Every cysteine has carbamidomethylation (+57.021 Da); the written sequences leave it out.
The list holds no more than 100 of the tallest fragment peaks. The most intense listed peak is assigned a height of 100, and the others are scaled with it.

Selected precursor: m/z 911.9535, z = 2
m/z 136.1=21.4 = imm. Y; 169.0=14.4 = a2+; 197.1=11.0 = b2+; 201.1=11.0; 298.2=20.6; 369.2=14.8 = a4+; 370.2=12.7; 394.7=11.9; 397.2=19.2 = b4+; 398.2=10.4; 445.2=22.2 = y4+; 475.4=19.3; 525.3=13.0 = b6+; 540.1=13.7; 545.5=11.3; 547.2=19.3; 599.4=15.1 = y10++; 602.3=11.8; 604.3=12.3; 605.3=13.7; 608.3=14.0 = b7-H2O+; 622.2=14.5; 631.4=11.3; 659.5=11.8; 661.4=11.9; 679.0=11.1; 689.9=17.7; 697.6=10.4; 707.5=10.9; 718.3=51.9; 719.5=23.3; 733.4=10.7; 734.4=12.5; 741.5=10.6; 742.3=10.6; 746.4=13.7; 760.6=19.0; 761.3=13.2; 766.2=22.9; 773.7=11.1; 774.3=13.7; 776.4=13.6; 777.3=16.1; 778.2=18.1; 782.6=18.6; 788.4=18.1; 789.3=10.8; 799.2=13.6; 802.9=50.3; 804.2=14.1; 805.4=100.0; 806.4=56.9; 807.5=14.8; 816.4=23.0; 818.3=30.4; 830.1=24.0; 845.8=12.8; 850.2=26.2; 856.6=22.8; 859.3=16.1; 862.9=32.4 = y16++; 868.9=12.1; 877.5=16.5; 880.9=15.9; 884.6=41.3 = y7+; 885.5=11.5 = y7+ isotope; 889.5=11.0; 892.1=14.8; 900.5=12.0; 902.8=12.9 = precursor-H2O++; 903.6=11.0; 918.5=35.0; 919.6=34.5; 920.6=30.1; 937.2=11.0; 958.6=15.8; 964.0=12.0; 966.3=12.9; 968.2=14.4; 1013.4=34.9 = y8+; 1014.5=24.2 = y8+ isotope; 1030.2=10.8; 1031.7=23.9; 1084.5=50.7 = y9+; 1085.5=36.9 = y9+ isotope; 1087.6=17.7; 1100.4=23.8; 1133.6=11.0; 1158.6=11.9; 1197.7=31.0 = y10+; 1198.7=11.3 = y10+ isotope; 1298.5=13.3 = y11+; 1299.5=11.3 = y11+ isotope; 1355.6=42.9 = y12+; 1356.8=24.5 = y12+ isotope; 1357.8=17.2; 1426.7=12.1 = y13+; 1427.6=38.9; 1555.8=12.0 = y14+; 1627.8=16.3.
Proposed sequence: VPAEAGTLAEFYEAQAR - 0.99
Modified residues: none; Formula: C81H123N21O27; Calculated mass: 1821.8897 Da; Precursor error: +1.5 ppm; Cleavages seen: 11 of 16; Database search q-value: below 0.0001

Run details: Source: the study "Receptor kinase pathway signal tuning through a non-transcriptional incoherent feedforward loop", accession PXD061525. Organism(s): Arabidopsis thaliana. Sample conditions: treatment: CLE45 peptide; material: roots; dose: 20 nM; time: 3 h treatment; extract: anti-GFP immunoprecipitate, gel lane 15-250 kDa. The digesting enzyme was trypsin. Analysis was carried out on Orbitrap Fusion. Fragment tolerance: 0.5 m/z.